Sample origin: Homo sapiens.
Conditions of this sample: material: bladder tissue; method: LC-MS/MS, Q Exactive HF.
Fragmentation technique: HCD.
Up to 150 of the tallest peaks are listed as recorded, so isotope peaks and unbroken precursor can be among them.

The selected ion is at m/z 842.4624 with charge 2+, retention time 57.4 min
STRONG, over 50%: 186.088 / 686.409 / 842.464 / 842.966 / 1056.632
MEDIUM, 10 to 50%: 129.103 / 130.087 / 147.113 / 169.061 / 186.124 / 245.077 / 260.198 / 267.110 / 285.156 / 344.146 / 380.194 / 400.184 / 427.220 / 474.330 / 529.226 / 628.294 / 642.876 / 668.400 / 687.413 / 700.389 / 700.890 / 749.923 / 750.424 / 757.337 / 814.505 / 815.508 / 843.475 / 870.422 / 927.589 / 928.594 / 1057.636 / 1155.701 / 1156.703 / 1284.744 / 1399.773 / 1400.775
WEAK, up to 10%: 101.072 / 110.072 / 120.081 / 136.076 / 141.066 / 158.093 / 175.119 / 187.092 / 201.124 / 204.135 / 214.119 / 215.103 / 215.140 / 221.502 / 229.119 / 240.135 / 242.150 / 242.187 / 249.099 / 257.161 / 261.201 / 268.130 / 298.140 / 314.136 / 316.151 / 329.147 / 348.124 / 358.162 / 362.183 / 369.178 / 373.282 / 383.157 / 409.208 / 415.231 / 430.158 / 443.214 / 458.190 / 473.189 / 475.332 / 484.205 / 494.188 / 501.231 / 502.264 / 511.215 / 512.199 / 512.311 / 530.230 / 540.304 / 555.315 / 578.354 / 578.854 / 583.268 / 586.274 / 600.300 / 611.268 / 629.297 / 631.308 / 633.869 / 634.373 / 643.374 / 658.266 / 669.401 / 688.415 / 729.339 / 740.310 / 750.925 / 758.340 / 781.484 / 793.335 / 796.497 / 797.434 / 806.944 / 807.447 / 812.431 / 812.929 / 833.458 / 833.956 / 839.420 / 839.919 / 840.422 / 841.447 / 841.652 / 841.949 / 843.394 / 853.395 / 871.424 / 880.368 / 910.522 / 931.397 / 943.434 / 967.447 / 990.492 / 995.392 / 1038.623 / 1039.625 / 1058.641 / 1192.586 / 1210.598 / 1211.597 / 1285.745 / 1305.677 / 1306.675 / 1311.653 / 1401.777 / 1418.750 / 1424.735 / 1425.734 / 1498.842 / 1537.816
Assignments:
147.11  y1
260.20  y2
373.28  y3
474.33  y4
686.41  y6
814.51  y7
927.59  y8
1056.63  y9
1155.70  y10
578.35  y10++
1284.74  y11
642.88  y11++
1399.77  y12
700.39  y12++
1498.84  y13
749.92  y13++
806.94  y14++
186.09  b2
285.16  b3
400.18  b4
529.23  b5
628.29  b6
757.34  b7
870.42  b8
1210.60  b11
1311.65  b12
1424.74  b13
1537.82  b14
129.10  y1-H2O
130.09  y1-NH3
242.19  y2-H2O
668.40  y6-H2O
796.50  y7-H2O
1038.62  y9-H2O
633.87  y11-H2O++
169.06  b2-NH3
268.13  b3-NH3
383.16  b4-NH3
511.22  b5-H2O
512.20  b5-NH3
611.27  b6-NH3
740.31  b7-NH3
853.40  b8-NH3
1192.59  b11-H2O
158.09  a2
257.16  a3
501.23  a5
600.30  a6
729.34  a7
833.46  precursor-H2O++
833.96  precursor-NH3++
842.46  precursor++
186.12  internal NV-CO
201.12  internal EV-CO
214.12  internal NV
215.10  internal VD
215.14  internal TL
229.12  internal EV
245.08  internal DE
314.14  internal PDT
329.15  internal NVD
344.15  internal VDE
358.16  internal EVE
427.22  internal PDTL
443.21  internal VDEV
458.19  internal NVDE
473.19  internal DEVE
540.30  internal PDTLI
187.09  b2 isotope
261.20  y2 isotope
475.33  y4 isotope
530.23  b5 isotope
578.85  y10++ isotope
629.30  b6 isotope
634.37  y11-H2O++ isotope
643.37  y11++ isotope
669.40  y6-H2O isotope
687.41  y6 isotope
688.42  y6 2nd isotope
700.89  y12++ isotope
750.42  y13++ isotope
750.93  y13++ 2nd isotope
758.34  b7 isotope
807.45  y14++ isotope
815.51  y7 isotope
842.97  precursor++ isotope
843.48  precursor++ 2nd isotope
871.42  b8 isotope
928.59  y8 isotope
1039.63  y9-H2O isotope
1057.64  y9 isotope
1058.64  y9 2nd isotope
1156.70  y10 isotope
1211.60  b11 isotope
1285.75  y11 isotope
1400.78  y12 isotope
1401.78  y12 2nd isotope
1425.73  b13 isotope
Top candidate: ANVDEVELKPDTLIK
Match confidence: 99%
Runners-up: n/a
Monoisotopic mass: 1682.9091 Da | Precursor mass error: +0.7 ppm | Share of listed intensity explained: 85% | Protein match: Cullin-1 (CUL1, Q13616)